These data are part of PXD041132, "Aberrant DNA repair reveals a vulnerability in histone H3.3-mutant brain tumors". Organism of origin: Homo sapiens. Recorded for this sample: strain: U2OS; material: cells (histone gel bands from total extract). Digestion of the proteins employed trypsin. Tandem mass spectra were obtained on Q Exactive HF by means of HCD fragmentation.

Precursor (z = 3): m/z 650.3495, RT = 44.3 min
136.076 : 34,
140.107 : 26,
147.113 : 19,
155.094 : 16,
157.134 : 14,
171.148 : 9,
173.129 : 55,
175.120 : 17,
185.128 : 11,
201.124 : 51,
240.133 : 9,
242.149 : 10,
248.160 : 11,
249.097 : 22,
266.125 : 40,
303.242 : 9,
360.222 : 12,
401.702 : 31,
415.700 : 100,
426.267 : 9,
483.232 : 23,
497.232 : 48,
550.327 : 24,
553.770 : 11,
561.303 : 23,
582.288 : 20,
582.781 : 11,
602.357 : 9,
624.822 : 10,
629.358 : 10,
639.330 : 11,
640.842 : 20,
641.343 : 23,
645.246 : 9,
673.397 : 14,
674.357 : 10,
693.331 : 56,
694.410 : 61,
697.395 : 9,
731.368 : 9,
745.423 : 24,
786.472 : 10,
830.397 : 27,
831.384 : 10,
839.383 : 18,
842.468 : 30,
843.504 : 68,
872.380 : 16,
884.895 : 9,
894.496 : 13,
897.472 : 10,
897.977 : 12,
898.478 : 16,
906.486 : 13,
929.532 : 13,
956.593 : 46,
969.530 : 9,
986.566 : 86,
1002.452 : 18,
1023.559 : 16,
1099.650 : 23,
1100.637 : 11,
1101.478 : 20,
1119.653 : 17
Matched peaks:
147.11  y1
360.22  y3
602.36  y5
673.40  y6
786.47  y7
843.50  y8
956.59  y9
1119.65  y10
842.47  y15^2
906.49  y16^2
266.13  b2
693.33  b6
830.40  b7
415.70  b7^2
497.23  b8^2
553.77  b9^2
582.29  b10^2
674.36  b12^2
731.37  b13^2
897.47  y16-18^2
897.98  y16-17^2
249.10  b2-17
157.13  int LA-28
185.13  int LA
242.15  int QI
136.08  immonium Y
898.48  y16-17^2 iso1
Sequence: HQAQIDHYLGLANKNVK
Match probability: 99%
Molecular formula: C86H137N27O25 | Precursor error: -0.6 ppm | Backbone bonds with an ion: 12 of 16 | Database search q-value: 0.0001 | Order not shown by the fragments: A3-D6, N15-V16